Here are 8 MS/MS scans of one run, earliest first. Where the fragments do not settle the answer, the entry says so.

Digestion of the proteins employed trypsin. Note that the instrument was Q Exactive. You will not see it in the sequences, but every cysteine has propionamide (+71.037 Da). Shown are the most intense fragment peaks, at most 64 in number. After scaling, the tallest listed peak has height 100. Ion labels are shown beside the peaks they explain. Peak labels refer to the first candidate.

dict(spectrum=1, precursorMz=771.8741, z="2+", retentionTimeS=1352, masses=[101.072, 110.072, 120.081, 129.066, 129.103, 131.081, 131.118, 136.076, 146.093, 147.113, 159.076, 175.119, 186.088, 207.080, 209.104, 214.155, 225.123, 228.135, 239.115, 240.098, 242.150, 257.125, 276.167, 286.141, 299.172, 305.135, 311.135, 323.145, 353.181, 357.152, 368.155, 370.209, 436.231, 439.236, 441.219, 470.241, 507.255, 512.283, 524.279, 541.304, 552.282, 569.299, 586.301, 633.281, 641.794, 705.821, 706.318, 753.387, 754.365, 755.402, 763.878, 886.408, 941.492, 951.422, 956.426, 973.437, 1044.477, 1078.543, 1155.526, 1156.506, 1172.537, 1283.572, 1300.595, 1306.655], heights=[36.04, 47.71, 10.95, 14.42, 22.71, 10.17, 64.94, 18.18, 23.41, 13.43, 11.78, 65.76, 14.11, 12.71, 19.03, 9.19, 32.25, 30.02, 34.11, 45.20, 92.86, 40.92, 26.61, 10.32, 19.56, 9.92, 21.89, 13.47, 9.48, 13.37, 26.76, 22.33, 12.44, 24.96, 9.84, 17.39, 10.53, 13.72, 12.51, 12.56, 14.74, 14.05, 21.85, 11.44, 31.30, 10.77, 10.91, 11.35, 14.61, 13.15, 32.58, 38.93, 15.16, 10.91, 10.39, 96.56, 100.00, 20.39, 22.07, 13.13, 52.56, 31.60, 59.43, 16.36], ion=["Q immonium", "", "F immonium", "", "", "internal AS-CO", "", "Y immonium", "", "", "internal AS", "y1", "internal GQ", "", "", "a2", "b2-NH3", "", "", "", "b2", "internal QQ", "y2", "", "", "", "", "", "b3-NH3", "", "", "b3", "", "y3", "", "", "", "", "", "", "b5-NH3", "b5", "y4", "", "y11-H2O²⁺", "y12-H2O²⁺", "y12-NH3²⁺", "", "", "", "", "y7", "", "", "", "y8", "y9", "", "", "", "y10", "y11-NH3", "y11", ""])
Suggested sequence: LQQQASDGQFYTR selected as M+1 (confidence 99%)
PTMs: none

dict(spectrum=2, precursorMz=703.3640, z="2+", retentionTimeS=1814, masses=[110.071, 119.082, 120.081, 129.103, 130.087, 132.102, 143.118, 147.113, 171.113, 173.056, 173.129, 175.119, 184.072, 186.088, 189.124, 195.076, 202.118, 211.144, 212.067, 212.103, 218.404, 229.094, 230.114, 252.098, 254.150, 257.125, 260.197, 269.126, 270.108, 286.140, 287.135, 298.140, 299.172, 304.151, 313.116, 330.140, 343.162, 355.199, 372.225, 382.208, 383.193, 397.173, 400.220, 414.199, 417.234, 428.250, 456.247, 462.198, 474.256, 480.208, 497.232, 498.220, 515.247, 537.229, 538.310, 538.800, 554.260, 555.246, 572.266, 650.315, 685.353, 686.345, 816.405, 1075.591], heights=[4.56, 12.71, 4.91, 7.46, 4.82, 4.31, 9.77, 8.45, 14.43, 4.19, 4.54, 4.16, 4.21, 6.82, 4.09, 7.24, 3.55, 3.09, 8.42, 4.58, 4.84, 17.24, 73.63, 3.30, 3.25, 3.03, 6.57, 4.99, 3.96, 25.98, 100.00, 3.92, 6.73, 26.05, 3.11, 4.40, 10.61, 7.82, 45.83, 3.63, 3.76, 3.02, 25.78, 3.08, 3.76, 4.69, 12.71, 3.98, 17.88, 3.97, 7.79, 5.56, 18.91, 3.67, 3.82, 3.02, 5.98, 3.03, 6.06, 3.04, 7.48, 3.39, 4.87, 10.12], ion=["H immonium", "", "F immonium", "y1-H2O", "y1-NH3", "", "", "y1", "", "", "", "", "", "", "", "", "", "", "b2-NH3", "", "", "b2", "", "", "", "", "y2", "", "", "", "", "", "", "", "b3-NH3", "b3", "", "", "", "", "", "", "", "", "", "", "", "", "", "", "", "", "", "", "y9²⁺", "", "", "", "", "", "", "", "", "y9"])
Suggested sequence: NNTPGHYTFILK selected as M+1 (confidence 30%) or NAITDQLQFNNK (confidence 20%)

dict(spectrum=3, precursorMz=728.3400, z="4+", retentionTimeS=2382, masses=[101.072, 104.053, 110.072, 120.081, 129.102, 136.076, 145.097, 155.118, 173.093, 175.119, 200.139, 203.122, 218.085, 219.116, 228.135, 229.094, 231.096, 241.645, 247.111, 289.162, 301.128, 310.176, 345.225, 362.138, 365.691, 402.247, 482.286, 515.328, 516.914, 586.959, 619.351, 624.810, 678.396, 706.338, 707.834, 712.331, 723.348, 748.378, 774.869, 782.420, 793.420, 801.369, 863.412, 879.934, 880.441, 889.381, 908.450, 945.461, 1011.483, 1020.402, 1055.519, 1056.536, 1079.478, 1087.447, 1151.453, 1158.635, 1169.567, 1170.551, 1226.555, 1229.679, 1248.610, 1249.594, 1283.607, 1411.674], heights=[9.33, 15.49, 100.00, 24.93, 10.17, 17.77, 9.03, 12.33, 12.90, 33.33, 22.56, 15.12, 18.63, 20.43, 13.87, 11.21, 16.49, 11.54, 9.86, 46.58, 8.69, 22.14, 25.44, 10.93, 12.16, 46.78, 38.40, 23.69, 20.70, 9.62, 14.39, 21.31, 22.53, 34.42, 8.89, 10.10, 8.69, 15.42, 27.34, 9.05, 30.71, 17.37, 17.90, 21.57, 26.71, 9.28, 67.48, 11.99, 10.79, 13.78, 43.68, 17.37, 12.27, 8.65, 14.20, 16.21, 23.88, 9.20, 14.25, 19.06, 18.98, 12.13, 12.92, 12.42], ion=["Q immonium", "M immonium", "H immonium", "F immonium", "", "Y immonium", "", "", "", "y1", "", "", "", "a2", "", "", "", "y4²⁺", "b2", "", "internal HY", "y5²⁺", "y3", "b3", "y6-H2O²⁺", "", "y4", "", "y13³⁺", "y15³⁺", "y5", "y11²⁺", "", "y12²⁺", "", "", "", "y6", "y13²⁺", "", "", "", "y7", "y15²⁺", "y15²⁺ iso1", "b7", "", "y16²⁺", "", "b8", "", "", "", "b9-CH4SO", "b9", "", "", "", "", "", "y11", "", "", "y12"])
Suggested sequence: M(+15.99)VDFHGWMMPLHYGSQIDEHHAVR selected as M+1 (confidence 45%) or M(+15.99)VDFHGWMMPLHYGSQLDEHHAVR selected as M+1 (confidence 45%)

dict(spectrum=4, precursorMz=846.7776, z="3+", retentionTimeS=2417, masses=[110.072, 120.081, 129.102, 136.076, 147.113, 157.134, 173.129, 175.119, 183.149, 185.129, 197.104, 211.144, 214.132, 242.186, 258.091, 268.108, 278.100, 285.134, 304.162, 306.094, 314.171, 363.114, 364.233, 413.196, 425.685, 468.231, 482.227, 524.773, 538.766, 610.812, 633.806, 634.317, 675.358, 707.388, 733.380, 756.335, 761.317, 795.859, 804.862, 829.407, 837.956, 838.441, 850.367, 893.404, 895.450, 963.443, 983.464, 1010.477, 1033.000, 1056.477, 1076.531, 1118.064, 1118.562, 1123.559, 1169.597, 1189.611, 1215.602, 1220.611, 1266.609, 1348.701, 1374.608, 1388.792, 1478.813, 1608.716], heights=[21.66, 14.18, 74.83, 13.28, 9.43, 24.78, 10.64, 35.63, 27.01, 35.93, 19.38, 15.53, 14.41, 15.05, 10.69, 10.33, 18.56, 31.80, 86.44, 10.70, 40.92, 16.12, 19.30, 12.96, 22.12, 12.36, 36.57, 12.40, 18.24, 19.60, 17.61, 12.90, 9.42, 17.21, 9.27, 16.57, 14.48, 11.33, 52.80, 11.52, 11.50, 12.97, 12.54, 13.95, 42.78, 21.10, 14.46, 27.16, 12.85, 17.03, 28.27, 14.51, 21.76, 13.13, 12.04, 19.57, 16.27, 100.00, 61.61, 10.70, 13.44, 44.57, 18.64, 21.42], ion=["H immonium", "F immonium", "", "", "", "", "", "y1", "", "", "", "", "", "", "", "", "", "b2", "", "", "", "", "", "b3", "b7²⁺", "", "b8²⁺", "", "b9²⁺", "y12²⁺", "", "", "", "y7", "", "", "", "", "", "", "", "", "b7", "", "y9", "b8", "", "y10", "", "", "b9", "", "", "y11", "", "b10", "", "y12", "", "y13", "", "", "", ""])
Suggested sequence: FHQQHGDIILKPLDGMGGASIFR selected as M+1 (confidence 99%)
PTMs: none

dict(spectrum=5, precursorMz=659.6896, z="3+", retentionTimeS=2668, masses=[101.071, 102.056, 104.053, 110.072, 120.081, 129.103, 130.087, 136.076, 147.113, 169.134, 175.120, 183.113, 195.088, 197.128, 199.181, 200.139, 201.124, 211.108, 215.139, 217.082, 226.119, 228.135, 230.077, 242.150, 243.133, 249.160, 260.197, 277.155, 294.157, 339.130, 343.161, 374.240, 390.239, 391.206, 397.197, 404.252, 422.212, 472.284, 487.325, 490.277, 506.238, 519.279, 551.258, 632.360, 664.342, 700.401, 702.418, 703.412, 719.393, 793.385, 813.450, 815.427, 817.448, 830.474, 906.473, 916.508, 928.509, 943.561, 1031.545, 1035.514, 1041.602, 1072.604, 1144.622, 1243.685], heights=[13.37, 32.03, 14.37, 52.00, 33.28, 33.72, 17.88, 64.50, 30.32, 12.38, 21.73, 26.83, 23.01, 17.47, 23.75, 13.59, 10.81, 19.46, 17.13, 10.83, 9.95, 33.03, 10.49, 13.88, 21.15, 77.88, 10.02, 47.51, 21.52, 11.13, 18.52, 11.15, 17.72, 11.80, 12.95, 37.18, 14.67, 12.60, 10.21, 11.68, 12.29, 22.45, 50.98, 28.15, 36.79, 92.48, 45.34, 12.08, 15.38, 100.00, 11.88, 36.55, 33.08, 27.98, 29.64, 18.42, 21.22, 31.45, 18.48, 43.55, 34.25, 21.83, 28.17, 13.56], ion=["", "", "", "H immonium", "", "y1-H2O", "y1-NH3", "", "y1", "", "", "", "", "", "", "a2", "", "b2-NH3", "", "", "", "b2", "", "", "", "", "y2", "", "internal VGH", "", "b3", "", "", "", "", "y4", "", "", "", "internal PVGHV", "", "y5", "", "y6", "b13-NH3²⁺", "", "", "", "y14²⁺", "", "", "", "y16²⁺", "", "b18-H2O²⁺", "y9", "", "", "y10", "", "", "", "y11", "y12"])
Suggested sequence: LNDPVGHVLDGNLLDSGLK selected as M+1 (confidence 99%)
PTMs: none

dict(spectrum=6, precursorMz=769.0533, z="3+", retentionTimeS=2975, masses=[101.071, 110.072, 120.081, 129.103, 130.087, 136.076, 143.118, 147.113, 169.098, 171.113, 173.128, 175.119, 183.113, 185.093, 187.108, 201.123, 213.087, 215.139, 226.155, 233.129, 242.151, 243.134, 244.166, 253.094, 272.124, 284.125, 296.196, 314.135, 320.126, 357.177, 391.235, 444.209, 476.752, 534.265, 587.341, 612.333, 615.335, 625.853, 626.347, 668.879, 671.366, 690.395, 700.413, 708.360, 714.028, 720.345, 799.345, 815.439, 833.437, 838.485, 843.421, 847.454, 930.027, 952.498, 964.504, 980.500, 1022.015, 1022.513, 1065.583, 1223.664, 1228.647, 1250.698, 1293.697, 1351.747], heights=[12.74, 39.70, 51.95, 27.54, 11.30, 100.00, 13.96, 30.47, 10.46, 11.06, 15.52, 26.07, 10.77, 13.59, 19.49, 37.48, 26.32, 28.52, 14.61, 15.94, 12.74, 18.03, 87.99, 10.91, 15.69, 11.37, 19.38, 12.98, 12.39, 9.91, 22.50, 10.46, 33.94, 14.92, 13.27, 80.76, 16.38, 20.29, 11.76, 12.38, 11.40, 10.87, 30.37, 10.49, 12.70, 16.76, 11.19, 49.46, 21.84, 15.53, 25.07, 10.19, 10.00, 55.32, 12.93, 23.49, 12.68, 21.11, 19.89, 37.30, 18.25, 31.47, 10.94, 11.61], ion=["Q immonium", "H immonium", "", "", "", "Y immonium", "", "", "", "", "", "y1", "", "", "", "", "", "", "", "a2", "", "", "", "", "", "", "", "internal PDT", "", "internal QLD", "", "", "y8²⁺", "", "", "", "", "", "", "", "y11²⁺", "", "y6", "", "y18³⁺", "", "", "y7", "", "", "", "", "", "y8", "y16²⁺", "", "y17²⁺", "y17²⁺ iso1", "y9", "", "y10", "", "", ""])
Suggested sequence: YPDTEQLDIYLHDLNGQLR selected as M+2 (confidence 99%)
PTMs: none

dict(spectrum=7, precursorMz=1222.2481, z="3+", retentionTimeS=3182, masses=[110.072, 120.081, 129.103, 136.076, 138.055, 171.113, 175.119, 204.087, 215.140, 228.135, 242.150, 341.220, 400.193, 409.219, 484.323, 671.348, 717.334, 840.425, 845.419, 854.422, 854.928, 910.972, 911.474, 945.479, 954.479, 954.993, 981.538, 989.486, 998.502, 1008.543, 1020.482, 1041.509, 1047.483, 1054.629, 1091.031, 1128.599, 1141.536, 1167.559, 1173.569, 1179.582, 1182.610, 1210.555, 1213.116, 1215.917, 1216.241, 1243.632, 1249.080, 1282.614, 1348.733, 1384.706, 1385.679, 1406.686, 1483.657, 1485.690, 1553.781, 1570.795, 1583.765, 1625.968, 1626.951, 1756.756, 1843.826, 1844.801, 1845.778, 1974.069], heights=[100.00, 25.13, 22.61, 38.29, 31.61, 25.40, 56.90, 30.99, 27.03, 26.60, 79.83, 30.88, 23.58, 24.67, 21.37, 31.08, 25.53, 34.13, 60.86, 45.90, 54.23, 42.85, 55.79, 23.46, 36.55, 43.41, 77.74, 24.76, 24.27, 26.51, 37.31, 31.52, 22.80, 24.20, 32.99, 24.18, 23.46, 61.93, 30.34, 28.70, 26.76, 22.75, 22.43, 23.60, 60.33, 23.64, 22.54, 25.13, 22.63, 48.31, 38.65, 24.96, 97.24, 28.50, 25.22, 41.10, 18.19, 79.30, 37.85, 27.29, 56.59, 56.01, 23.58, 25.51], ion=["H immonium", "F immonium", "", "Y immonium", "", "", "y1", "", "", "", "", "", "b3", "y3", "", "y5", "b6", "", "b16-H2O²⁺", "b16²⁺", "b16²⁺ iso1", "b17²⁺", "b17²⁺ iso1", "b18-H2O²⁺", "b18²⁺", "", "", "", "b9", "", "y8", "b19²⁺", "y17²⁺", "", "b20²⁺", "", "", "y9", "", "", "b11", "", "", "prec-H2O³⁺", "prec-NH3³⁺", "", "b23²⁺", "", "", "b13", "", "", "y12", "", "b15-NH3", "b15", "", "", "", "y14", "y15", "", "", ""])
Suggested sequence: ENRPGYPAIAISDVSHLSCVSNDFGYEYVFSR selected as M+1 (confidence 99%)
PTMs: only the fixed ones

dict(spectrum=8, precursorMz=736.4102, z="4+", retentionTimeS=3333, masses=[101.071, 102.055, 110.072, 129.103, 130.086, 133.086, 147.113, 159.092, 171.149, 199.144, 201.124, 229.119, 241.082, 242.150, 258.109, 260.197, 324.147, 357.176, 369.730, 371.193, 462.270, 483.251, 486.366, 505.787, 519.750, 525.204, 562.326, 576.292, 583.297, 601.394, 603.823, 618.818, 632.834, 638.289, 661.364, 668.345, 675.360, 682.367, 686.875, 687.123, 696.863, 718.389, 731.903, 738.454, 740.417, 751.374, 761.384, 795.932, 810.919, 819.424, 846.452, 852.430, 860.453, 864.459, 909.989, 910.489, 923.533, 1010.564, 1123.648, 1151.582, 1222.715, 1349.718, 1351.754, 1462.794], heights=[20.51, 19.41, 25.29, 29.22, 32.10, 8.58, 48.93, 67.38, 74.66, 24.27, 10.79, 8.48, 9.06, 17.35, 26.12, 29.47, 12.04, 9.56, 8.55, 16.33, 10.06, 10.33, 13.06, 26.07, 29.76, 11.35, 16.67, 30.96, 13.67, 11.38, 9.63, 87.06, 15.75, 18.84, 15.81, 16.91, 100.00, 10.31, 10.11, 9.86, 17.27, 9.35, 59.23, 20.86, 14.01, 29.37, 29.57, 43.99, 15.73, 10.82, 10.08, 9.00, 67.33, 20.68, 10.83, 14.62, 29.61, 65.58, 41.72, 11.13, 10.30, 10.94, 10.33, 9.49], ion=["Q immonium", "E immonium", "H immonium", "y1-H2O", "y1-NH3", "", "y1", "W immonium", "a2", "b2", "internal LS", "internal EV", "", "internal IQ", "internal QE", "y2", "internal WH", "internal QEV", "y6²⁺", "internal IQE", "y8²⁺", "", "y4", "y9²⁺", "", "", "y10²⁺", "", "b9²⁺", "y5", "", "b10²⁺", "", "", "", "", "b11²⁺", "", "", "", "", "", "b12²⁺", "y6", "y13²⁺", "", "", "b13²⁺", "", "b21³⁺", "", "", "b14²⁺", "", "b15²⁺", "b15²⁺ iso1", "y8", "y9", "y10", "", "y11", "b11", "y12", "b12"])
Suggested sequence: VVWHNRPFEAIIQEVLSGQHDLLLK selected as M+1 (confidence 99%)
PTMs: none